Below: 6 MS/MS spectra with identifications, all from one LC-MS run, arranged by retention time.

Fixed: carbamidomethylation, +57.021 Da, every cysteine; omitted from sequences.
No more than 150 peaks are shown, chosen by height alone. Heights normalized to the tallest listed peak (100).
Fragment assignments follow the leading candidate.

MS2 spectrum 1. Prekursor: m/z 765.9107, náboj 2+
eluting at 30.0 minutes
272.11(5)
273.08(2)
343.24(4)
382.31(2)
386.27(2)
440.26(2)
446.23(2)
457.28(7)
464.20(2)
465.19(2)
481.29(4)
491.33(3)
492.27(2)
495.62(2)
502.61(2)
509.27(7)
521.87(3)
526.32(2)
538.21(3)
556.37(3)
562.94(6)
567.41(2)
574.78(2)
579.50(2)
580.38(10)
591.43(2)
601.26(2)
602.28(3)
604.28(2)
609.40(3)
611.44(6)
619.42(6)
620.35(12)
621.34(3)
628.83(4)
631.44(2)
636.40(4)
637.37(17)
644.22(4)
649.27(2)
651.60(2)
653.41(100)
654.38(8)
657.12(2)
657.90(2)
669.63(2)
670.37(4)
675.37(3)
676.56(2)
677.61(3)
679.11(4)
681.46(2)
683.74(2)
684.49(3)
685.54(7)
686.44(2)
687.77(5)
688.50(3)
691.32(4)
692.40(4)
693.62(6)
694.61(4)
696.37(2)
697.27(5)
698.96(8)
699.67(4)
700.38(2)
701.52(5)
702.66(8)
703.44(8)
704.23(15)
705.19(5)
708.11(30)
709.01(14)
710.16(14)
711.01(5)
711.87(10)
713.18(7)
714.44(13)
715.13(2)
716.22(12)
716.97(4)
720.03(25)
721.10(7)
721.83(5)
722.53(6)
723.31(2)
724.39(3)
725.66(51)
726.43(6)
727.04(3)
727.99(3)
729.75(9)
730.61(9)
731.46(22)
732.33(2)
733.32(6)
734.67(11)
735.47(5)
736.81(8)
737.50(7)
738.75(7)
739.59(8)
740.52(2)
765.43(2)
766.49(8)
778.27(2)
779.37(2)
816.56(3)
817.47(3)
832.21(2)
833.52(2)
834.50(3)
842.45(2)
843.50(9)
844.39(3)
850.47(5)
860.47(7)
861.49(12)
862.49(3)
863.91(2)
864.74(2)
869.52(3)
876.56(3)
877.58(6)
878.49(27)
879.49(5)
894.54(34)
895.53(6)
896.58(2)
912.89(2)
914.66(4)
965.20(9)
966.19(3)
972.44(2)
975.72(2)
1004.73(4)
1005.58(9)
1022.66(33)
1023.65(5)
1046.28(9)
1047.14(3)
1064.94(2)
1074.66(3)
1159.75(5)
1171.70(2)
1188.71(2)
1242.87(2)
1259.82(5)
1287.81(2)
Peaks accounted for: 272.11 (y2); 343.24 (y3); 457.28 (y4); 481.29 (a5); 491.33 (b5-18); 509.27 (b5); 556.37 (y5); 580.38 (y10(2+)); 609.40 (a6); 619.42 (b6-18); 620.35 (b6-17); 621.34 (b6-17 iso1); 636.40 (y6-17); 637.37 (b6); 653.41 (y6); 654.38 (y6 iso1); 860.47 (b8-18); 861.49 (b8-17); 862.49 (b8-17 iso1); 878.49 (b8); 879.49 (b8 iso1); 894.54 (y8); 895.53 (y8 iso1); 1005.58 (y9-17); 1022.66 (y9); 1023.65 (y9 iso1); 1074.66 (b10); 1159.75 (y10); 1188.71 (b11)
Top hit: VGTNHQQLPVNAPR (99%)

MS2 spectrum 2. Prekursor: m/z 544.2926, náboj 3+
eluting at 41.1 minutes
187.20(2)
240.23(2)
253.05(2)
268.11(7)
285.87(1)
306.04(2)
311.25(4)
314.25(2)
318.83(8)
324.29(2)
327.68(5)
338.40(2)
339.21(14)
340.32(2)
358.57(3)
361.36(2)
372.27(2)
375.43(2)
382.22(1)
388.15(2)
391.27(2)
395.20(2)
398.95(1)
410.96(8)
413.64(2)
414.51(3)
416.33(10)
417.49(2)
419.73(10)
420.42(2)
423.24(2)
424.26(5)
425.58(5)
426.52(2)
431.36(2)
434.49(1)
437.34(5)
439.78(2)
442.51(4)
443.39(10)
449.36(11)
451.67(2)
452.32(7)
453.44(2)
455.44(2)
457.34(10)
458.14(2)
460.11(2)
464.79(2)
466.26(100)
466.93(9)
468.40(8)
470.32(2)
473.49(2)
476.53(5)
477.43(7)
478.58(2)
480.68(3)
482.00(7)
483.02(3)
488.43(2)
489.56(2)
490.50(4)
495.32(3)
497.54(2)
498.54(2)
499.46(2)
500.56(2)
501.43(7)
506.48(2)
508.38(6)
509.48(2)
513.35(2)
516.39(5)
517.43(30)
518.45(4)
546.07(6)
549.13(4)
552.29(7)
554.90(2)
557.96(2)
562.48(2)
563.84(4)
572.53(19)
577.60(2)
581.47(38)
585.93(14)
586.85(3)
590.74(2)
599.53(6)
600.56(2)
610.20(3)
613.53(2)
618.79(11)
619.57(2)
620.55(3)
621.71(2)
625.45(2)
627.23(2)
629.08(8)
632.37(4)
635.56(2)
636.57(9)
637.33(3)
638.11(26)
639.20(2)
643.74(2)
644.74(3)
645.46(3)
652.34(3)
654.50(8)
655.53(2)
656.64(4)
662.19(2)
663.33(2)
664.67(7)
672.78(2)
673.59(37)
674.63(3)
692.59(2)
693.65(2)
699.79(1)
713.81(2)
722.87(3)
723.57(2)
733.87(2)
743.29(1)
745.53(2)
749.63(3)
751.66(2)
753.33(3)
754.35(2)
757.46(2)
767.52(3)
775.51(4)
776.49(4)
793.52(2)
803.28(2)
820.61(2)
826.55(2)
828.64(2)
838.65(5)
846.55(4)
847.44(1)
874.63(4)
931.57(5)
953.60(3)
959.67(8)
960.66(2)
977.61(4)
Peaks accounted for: 339.21 (b4-18); 410.96 (y8-18(2+)); 416.33 (y4); 417.49 (y4 iso1); 419.73 (y8(2+) or y12-18(3+)); 449.36 (y13(3+)); 470.32 (b5); 517.43 (y5); 518.45 (y5 iso1); 572.53 (y11-18(2+)); 581.47 (y11(2+)); 629.08 (y12-18(2+)); 636.57 (y6-18 or b13(2+)); 638.11 (y12(2+)); 654.50 (y6); 655.53 (y6 iso1); 673.59 (y13(2+)); 767.52 (y7); 838.65 (y8); 953.60 (y9); 977.61 (b10)
Top hit: EGVALAHDALHTGLAR (99%)

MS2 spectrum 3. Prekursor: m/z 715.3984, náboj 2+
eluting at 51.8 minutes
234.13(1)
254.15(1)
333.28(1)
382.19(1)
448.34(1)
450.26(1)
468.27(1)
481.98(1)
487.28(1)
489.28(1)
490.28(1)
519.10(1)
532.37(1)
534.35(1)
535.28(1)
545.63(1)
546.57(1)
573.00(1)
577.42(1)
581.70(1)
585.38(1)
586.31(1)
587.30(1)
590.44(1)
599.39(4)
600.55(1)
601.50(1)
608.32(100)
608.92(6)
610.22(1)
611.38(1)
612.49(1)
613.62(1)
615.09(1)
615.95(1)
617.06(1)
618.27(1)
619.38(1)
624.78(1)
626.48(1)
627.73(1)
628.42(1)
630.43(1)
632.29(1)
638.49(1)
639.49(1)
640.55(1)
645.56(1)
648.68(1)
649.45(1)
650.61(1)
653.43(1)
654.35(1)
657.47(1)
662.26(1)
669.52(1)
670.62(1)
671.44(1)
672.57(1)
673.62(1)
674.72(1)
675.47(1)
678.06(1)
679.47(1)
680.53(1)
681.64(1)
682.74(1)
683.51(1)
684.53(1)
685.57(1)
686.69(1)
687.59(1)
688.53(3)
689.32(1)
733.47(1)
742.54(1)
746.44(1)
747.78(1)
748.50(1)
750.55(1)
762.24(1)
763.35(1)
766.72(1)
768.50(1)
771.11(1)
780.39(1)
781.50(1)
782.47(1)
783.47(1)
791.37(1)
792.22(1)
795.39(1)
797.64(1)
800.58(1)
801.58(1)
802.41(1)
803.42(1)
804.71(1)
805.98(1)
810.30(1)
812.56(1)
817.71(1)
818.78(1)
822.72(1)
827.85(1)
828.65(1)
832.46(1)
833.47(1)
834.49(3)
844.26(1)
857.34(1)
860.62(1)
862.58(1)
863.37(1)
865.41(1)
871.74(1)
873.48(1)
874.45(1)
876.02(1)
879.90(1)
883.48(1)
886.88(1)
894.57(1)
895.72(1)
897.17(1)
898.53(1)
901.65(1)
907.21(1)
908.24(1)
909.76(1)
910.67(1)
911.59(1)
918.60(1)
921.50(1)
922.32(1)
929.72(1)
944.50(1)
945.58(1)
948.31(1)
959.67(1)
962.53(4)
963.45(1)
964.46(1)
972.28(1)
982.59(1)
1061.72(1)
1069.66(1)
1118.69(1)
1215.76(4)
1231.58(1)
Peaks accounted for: 599.39 (y12-18(2+)); 608.32 (y12(2+)); 834.49 (y8); 962.53 (y9); 963.45 (y9 iso1); 1215.76 (y12)
Top hit: TLPGVQTTLADVSK (90%)

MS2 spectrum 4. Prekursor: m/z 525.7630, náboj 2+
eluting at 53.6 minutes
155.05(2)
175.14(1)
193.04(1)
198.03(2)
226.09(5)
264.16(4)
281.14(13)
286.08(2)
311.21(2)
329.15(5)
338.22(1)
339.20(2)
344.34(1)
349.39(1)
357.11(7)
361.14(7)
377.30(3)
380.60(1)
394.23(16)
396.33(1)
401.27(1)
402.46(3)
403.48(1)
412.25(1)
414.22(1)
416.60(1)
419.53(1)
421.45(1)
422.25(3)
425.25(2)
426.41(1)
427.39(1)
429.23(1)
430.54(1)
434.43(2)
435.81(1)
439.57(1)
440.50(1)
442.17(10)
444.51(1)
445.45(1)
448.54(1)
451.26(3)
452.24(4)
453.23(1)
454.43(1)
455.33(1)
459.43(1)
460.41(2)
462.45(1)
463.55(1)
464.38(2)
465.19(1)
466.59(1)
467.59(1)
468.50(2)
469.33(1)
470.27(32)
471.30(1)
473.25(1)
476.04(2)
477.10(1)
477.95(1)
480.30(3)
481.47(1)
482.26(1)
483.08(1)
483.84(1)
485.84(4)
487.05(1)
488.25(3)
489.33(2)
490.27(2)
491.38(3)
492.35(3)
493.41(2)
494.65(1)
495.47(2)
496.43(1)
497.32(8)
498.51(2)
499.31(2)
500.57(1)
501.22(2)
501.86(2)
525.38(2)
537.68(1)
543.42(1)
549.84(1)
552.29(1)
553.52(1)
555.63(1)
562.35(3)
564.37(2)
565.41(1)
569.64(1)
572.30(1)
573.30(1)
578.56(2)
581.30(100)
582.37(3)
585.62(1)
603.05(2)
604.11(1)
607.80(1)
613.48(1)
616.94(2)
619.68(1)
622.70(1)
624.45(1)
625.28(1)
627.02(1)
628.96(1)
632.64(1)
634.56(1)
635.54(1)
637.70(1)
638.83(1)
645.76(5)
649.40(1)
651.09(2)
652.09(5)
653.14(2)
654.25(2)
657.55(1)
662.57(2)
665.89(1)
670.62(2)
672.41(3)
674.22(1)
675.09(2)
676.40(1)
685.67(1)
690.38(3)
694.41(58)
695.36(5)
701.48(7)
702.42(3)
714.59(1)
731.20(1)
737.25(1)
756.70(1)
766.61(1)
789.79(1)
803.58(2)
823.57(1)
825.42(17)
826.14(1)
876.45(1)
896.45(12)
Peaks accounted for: 155.05 (b2); 226.09 (b3); 329.15 (a4); 357.11 (b4); 361.14 (y2); 442.17 (a5); 452.24 (b5-18); 453.23 (b5-18 iso1); 470.27 (b5); 471.30 (b5 iso1); 497.32 (y8(2+)); 499.31 (a6); 581.30 (y4); 582.37 (y4 iso1); 672.41 (b7-18); 690.38 (b7); 694.41 (y5); 695.36 (y5 iso1); 825.42 (y6); 896.45 (y7)
Top hit: GPAMLGYWR (99%)

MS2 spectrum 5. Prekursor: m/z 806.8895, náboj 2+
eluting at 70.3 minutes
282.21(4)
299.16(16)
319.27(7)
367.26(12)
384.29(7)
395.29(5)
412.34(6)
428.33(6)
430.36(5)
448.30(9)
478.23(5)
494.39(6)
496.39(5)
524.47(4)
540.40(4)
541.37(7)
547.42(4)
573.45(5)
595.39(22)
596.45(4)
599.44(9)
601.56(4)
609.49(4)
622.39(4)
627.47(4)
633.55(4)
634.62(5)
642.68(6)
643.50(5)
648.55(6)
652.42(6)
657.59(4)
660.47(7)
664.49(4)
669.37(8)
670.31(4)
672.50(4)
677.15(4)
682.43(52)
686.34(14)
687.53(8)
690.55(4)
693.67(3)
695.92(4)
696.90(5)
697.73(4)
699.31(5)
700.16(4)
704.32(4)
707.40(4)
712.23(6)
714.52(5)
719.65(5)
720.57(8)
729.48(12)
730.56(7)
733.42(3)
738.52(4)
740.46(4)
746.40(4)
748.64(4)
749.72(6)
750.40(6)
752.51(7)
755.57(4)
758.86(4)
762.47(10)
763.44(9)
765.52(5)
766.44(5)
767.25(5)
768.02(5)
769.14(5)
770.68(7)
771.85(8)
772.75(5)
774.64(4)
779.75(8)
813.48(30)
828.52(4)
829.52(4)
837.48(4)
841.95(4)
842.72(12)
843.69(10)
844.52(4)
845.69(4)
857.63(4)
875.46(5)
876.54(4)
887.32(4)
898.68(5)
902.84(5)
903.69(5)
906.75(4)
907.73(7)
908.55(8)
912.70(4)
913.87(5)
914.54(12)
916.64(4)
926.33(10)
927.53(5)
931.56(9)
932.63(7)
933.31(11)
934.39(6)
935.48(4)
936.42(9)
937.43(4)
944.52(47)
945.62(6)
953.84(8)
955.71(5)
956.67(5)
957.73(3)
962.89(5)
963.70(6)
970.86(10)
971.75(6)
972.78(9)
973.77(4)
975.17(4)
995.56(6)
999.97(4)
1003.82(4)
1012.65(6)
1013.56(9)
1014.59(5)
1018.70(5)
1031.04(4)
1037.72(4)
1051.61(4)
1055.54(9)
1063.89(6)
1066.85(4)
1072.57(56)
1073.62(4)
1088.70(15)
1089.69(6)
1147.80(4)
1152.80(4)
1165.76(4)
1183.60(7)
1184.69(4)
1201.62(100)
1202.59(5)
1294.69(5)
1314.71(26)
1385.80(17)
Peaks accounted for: 282.21 (b3-17); 299.16 (b3); 319.27 (y3); 395.29 (b4-17); 412.34 (b4); 430.36 (y4-18); 448.30 (y4); 541.37 (b5); 595.39 (y5); 596.45 (y5 iso1); 652.42 (b6-17); 669.37 (b6); 670.31 (b6 iso1); 813.48 (y7); 944.52 (y8); 945.62 (y8 iso1); 1055.54 (y9-17); 1072.57 (y9); 1073.62 (y9 iso1); 1183.60 (y10-18); 1184.69 (y10-18 iso1); 1201.62 (y10); 1202.59 (y10 iso1); 1294.69 (b11); 1314.71 (y11); 1385.80 (y12)
Top hit: LNAIEQMM(ox)AFETAK (98%)

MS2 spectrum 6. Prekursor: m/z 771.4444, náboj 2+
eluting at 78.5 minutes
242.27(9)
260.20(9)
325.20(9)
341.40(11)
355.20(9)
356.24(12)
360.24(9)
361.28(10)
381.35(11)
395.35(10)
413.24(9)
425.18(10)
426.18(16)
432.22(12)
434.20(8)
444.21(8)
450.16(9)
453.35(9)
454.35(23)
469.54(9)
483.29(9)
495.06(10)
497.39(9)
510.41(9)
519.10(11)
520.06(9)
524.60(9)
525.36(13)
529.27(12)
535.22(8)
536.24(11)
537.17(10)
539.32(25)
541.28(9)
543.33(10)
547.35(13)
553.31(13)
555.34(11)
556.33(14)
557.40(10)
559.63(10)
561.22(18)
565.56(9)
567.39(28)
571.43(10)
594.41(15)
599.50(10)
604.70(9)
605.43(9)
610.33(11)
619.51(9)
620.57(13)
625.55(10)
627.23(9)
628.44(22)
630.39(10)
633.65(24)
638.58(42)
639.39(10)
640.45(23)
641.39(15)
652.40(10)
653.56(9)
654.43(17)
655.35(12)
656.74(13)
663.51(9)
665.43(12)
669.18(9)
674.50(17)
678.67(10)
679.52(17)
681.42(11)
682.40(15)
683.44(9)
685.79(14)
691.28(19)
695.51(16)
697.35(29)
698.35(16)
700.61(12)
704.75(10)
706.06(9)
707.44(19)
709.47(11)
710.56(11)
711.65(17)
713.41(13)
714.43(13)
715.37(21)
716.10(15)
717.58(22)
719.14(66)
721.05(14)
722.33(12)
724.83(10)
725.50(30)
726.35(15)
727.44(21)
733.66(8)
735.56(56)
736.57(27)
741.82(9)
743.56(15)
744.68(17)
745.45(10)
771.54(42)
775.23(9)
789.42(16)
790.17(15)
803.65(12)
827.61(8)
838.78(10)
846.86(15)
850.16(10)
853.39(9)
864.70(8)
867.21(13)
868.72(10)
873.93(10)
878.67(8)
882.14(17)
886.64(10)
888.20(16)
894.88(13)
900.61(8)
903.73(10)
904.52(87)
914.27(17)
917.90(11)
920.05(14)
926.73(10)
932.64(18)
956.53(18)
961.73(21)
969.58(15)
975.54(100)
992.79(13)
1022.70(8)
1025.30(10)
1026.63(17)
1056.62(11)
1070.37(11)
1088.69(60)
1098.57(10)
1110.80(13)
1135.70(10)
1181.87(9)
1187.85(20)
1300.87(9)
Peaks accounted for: 242.27 (b3 or y2-18); 260.20 (y2); 355.20 (b4); 361.28 (y3); 432.22 (y4); 454.35 (b5); 567.39 (b6); 638.58 (b7); 639.39 (b7 iso1); 674.50 (y6); 735.56 (b8-18); 736.57 (b8-18 iso1); 789.42 (y7); 904.52 (y8); 975.54 (y9); 1088.69 (y10); 1110.80 (b11); 1300.87 (y12)
Top hit: GAIIVLADDIEATLK (99%)

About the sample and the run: Digestion of the proteins employed trypsin. Fragment m/z values are accurate only to about 0.5.